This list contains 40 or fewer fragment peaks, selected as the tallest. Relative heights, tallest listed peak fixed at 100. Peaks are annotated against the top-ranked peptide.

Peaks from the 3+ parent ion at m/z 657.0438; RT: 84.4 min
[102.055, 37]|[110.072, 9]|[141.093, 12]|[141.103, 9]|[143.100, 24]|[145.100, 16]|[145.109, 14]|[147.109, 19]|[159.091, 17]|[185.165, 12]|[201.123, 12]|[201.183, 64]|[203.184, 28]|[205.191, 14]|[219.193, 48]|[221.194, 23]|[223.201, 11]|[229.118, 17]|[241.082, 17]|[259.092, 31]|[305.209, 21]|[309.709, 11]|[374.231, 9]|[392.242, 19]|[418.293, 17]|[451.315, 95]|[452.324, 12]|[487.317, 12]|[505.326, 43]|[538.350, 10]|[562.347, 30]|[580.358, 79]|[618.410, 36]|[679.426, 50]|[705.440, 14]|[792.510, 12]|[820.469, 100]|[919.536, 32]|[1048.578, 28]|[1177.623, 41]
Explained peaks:
451.315 → y1 +K(itraq8)
580.358 → y2 +E
679.426 → y3 +V
792.510 → y4 +L
392.242 → b1 +(itraq8)-S
505.326 → b2 +L
618.410 → b3 +L
705.440 → b4 +S
820.469 → b5 +D
919.536 → b6 +V
1048.578 → b7 +E
1177.623 → b8 +E
562.347 → y2-H2O
487.317 → b2-H2O
201.123 → internal-LS
229.118 → internal-VE
241.082 → internal-EE-H2O
259.092 → internal-EE
102.055 → immonium E
305.209 → tag ion
Peptide call: (itraq8)-SLLSDVEELVEK(itraq8) (0.99)
Modified residues: an iTRAQ 8-plex tag on the N-terminus and an iTRAQ 8-plex tag on K12; Molecular formula: C73[13C]14H149N19[15N]2O29; Monoisotopic mass: 1968.1240 Da; Share of listed intensity explained: 66%; Cleavages seen: 11 of 11; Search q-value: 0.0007; Organism: Homo sapiens; Order not fixed by the main ion series: none

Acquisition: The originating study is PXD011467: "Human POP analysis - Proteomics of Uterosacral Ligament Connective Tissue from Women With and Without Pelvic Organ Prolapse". Taxon: Homo sapiens. Sample conditions: material: uterosacral ligament connective tissue. The peptides come from proteins digested with trypsin. What were the spectra measured on? Q Exactive.